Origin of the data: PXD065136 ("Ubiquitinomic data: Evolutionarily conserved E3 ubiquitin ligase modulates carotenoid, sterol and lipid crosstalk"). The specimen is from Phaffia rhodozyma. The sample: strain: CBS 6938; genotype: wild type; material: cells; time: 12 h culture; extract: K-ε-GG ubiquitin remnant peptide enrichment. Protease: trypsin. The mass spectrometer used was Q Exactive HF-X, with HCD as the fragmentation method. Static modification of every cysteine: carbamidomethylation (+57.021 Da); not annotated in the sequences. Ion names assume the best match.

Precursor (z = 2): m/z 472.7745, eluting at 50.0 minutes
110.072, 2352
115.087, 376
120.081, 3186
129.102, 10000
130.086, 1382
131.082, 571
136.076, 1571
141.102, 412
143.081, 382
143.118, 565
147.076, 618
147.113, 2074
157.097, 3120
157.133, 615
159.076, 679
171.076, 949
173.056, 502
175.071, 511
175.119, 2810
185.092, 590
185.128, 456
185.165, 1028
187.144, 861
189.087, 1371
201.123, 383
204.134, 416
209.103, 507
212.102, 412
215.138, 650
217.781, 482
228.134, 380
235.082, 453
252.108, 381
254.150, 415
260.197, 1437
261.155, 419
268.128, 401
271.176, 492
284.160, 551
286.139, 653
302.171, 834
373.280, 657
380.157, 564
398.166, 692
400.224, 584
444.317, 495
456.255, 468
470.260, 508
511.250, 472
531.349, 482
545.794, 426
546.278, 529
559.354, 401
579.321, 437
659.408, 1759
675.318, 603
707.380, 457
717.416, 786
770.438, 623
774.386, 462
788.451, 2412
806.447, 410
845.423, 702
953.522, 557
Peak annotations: 147.113 y1 +K; 260.197 y2 +L; 373.280 y3 +L; 444.317 y4 +A; 531.349 y5 +S; 659.408 y7 +GA; 788.451 y8 +E; 157.097 b2 +GV; 286.139 b3 +E; 130.086 y1-NH3; 770.438 y8-H2O; 268.128 b3-H2O; 129.102 a2; 131.082 int. AS-CO; 157.133 int. AL-CO; 159.076 int. AS; 185.128 int. AL
Match: GVEGASALLK [near certain]
Modified residues: none
Formula: C41H73N11O14
Calculated mass: 943.5338 Da
Explained intensity: 45%
Backbone bonds with an ion: 7 of 9
Protein match: threonine synthase (A0A0F7SNC4)
Location: 1276-1285
Protein's organism: Phaffia rhodozyma
Precursor neutral mass: 943.534 Da